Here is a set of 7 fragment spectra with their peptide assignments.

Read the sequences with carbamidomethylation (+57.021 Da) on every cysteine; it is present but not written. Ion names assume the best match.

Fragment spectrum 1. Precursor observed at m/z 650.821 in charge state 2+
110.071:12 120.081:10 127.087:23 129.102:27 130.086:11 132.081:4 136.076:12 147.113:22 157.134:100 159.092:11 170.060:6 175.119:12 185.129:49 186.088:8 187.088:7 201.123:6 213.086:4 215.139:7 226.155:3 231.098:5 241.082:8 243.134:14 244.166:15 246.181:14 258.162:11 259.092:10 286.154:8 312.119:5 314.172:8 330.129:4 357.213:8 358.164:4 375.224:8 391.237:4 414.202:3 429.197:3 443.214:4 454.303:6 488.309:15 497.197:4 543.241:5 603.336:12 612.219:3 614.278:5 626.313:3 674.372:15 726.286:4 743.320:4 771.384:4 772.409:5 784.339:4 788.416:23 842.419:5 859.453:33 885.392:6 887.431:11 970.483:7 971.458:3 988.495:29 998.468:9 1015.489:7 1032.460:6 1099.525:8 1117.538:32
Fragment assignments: 147.11 = y1 +K | 244.17 = y2 +P | 454.30 = y4 +PL | 772.41 = y7 +ACS | 887.43 = y8 +D | 1015.49 = y9 +Q | 286.15 = b2 +VW | 129.10 = y1-H2O | 130.09 = y1-NH3 | 226.16 = y2-H2O | 998.47 = y9-NH3 | 258.16 = a2 | 159.09 = imm. W
Top hit: VWQDACSPLPK
Est. probability: 99%
Modified residues: only the fixed ones; Molecular formula: C58H89N15O17S; Source protein: Laminin subunit alpha-3 (LAMA3, Q16787); Species: Homo sapiens; Neutral mass: 1299.627 Da

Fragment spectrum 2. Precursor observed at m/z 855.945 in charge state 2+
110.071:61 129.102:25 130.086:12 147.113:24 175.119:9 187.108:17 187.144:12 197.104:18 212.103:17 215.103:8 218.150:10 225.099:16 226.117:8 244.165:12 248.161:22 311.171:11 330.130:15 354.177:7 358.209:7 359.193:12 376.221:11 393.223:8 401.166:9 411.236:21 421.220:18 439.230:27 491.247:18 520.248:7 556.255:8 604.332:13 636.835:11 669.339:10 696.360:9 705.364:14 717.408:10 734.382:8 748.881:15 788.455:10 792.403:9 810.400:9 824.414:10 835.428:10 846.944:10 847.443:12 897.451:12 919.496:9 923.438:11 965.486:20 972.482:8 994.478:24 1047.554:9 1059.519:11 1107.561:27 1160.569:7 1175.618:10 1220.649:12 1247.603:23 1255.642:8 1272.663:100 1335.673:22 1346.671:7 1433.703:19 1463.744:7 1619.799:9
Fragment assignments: 147.11 = y1 +K | 248.16 = y2 +T | 376.22 = y3 +Q | 491.25 = y4 +D | 604.33 = y5 +L | 717.41 = y6 +L | 788.46 = y7 +A | 919.50 = y8 +M | 1047.55 = y9 +Q | 1175.62 = y10 +Q | 1272.66 = y11 +P | 636.84 = y11++ | 705.36 = y12++ +H | 748.88 = y13++ +S | 439.23 = b4 | 792.40 = b7 +PQQ | 923.44 = b8 +M | 994.48 = b9 +A | 1107.56 = b10 +L | 1220.65 = b11 +L | 1335.67 = b12 +D | 1463.74 = b13 +Q | 129.10 = y1-H2O | 130.09 = y1-NH3 | 358.21 = y3-H2O | 359.19 = y3-NH3 | 1255.64 = y11-NH3 | 696.36 = y12-H2O++ | 421.22 = b4-H2O | 187.14 = a2 | 411.24 = a4 | 846.94 = prec-H2O++ | 847.44 = prec-NH3++ | 197.10 = internal-SH-CO | 225.10 = internal-SH | 226.12 = internal-PQ | 354.18 = internal-PQQ | 556.26 = internal-PQQMA | 669.34 = internal-PQQMAL | 110.07 = imm. H
Top hit: TLSHPQQMALLDQTK
Est. probability: 99%
Modified residues: none; Molecular formula: C73H123N21O24S; Source protein: Talin-1 (TLN1, Q9Y490); Species: Homo sapiens; Neutral mass: 1709.875 Da

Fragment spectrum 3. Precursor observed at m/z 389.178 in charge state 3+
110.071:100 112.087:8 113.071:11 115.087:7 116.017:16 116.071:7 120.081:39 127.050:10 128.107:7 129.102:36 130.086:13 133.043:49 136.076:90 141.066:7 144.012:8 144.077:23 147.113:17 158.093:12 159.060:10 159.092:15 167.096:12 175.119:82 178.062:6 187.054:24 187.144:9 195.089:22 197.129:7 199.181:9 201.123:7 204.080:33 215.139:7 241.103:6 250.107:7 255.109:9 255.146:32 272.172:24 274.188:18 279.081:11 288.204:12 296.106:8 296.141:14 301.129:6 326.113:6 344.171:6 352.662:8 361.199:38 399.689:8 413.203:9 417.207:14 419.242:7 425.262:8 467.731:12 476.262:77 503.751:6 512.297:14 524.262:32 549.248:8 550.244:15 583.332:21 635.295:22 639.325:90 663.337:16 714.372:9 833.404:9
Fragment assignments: 175.12 = y1 +R | 272.17 = y2 +P | 419.24 = y3 +F | 476.26 = y4 +G | 639.33 = y5 +Y | 833.40 = y7 +GH | 417.21 = y7++ | 467.73 = y8++ +T | 158.09 = y1-NH3 | 255.15 = y2-NH3 | 133.04 = a1 | 204.08 = a2 | 195.09 = internal-GH | 301.13 = internal-HY | 110.07 = imm. H | 112.09 = imm. R-NH3 | 120.08 = imm. F | 136.08 = imm. Y
Top hit: CATGHYGFPR
Est. probability: 99%
Modified residues: only the fixed ones; Molecular formula: C51H72N16O14S; Source protein: Laminin subunit alpha-3 (LAMA3, Q16787); Species: Homo sapiens; Neutral mass: 1164.512 Da

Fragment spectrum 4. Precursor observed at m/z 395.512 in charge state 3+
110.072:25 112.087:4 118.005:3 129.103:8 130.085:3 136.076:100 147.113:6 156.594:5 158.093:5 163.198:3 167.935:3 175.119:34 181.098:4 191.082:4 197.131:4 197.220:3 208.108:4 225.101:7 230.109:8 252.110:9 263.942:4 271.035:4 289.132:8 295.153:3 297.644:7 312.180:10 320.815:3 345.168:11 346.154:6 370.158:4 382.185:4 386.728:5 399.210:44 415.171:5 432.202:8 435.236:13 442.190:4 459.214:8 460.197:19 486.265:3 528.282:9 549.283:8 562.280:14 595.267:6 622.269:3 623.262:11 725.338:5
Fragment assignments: 175.12 = y1 +R | 312.18 = y2 +H | 156.59 = y2++ | 399.21 = y3 +S | 562.28 = y4 +Y | 725.34 = y5 +Y | 346.15 = b3 +[Gln->pyro-Glu]-QPH | 460.20 = b4 +N | 623.26 = b5 +Y | 158.09 = y1-NH3 | 295.15 = y2-NH3 | 382.19 = y3-NH3 | 191.08 = b2-H2O | 442.19 = b4-H2O | 181.10 = a2 | 432.20 = a4 | 595.27 = a5 | 225.10 = internal-SH | 252.11 = internal-HN | 110.07 = imm. H | 112.09 = imm. R-NH3 | 136.08 = imm. Y
Top hit: [Gln->pyro-Glu]-QPHNYYSHR
Est. probability: 99%
Modified residues: cyclisation to pyroglutamate on the N-terminus; Molecular formula: C53H69N17O15; Source protein: Laminin subunit beta-3 (LAMB3, Q13751); Species: Homo sapiens; Neutral mass: 1183.514 Da

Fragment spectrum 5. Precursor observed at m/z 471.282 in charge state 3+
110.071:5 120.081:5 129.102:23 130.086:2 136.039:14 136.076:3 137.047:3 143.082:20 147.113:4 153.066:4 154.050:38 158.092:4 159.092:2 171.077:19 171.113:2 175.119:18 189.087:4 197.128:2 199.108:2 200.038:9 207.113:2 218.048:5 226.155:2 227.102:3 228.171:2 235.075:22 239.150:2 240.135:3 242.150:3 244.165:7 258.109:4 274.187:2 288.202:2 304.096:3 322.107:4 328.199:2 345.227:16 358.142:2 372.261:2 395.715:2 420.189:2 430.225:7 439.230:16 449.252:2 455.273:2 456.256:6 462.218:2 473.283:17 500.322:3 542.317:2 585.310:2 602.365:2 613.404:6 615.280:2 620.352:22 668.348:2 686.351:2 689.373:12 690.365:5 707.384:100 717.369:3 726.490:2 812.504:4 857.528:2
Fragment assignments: 147.11 = y1 +K | 244.17 = y2 +P | 372.26 = y3 +K | 500.32 = y4 +Q | 613.40 = y5 +I | 726.49 = y6 +I | 857.53 = y7 +M | 542.32 = y9++ +PE | 228.17 = b2 +VK | 686.35 = b6 | 129.10 = y1-H2O | 130.09 = y1-NH3 | 226.16 = y2-H2O | 242.15 = y4-NH3++ | 668.35 = b6-H2O
Top hit: VKTPEMIIQKPK
Est. probability: 90%
Modified residues: none; Molecular formula: C64H114N16O17S; Source protein: Neuroblast differentiation-associated protein AHNAK (AHNAK, Q09666); Species: Homo sapiens; Neutral mass: 1410.824 Da

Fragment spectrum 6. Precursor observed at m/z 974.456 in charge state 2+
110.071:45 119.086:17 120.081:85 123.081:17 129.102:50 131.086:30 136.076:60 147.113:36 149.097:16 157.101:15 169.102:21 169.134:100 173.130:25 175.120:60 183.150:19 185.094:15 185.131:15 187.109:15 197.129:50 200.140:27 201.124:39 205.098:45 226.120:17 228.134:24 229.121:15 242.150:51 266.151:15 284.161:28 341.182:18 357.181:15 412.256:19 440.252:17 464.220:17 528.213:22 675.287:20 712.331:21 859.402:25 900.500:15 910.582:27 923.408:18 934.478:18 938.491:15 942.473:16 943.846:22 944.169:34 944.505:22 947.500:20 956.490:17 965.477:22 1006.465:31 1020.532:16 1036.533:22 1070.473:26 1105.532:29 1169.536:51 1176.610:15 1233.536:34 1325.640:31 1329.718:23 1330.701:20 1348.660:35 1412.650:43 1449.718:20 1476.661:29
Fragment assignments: 147.11 = y1 +K | 528.21 = y4 +SM[Oxidation]M[Oxidation] | 675.29 = y5 +F | 923.41 = y7 +FT | 1070.47 = y8 +F | 1233.54 = y9 +Y | 1476.66 = y12 +SGV | 205.10 = b2 +FG | 129.10 = y1-H2O | 464.22 = y4-CH4SO | 712.33 = y6-CH4SO | 859.40 = y7-CH4SO | 1169.54 = y9-CH4SO | 226.12 = internal-GAP | 266.15 = internal-PVS-H2O | 284.16 = internal-PVS | 341.18 = internal-PVSG | 440.25 = internal-PVSGV | 120.08 = imm. F | 136.08 = imm. Y
Top hit: FGAPVSGVYFFTFSM[Oxidation]M[Oxidation]K
Est. probability: 99%
Modified residues: oxidation on M15 and oxidation on M16; Molecular formula: C93H130N18O24S2; Source protein: Complement C1q tumor necrosis factor-related protein 3 (C1QTNF3, Q9BXJ4); Species: Homo sapiens; Neutral mass: 1946.897 Da

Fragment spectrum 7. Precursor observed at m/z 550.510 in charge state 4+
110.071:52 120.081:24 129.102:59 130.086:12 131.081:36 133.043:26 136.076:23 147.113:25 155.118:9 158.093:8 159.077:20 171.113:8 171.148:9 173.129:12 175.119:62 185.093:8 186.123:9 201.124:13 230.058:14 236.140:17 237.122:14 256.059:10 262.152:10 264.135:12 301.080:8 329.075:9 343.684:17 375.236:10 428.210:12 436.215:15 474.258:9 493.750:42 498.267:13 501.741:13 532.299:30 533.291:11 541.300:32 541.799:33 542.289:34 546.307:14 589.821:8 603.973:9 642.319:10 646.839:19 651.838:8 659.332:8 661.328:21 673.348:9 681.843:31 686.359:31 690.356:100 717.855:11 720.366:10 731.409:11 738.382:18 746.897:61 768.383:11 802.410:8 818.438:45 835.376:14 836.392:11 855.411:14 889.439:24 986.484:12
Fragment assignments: 175.12 = y1 +R | 546.31 = y5 | 661.33 = y6 +D | 855.41 = y8 +GH | 428.21 = y8++ | 501.74 = y9++ +F | 603.97 = y16+++ | 642.32 = y17+++ +D | 158.09 = y1-NH3 | 236.14 = y4-H2O++ | 133.04 = a1 | 110.07 = imm. H | 120.08 = imm. F
Top hit: CNDGKWHTVVFGHDGEKGR
Est. probability: 90%
Modified residues: only the fixed ones; Molecular formula: C94H139N31O29S; Source protein: Laminin subunit alpha-3 (LAMA3, Q16787); Species: Homo sapiens; Neutral mass: 2198.011 Da

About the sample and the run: Sample species: Homo sapiens. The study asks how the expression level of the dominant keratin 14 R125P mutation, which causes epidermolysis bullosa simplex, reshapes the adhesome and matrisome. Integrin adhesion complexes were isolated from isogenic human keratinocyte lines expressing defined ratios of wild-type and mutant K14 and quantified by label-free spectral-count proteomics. Recorded for this sample: material: integrin adhesion complexes from keratinocytes; time: 72 h culture; extract: DTBP-crosslinked integrin adhesion complex isolation, in-gel trypsin digestion. Proteins were cut into peptides with trypsin. Tandem mass spectra were obtained on Q Exactive HF.